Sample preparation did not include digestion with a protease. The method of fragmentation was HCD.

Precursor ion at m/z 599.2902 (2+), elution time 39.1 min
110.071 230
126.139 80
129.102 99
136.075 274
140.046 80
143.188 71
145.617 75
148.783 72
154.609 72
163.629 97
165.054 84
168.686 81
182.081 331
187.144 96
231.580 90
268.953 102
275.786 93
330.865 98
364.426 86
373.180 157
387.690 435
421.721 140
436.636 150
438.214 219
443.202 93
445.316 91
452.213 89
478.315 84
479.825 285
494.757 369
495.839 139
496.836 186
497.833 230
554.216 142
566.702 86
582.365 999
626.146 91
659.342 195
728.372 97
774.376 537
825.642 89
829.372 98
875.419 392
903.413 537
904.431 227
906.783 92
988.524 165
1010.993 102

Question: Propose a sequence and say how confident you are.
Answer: SERKGTDELY
Estimated confidence: 0.99
Competing matches: -

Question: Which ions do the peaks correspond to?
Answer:
136.075  imm(Y)
182.081  y1+
373.180  b3+
387.690  b7++
443.202  b8-H2O++
452.213  b8++
659.342  b6+
774.376  b7+
875.419  a8+
903.413  b8+

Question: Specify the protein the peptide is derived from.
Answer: Protein kinase C beta type (PRKCB, P05771), residues 359 to 368.

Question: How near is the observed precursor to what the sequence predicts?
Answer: With a calculated m/z of 599.2909, the error comes to -1.2 ppm.

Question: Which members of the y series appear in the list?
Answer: y1.

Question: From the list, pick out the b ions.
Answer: b3, b6, b7 and b8.